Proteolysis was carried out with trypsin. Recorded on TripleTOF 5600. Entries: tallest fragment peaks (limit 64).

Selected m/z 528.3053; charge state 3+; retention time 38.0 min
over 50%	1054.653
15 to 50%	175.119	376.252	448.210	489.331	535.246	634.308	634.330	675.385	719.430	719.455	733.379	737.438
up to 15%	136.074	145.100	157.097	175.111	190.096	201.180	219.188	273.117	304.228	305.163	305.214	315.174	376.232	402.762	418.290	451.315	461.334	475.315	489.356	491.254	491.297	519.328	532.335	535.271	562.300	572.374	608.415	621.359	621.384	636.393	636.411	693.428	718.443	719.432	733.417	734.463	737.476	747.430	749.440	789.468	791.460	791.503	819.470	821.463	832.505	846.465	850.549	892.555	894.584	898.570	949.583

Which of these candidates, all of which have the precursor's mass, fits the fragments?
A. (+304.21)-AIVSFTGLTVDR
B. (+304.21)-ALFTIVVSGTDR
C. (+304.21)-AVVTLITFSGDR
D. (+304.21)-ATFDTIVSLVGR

Option B.

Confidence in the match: secure, 99%
Identified fragments: 175.119 y1, 448.210 y4, 535.246 y5, 634.308 y6, 733.379 y7, 846.465 y8, 376.252 b1, 489.331 b2, 636.411 b3, 737.438 b4, 850.549 b5, 273.117 y2-NH3, 719.432 b4-H2O, 461.334 a2, 608.415 a3, 305.214 tag ion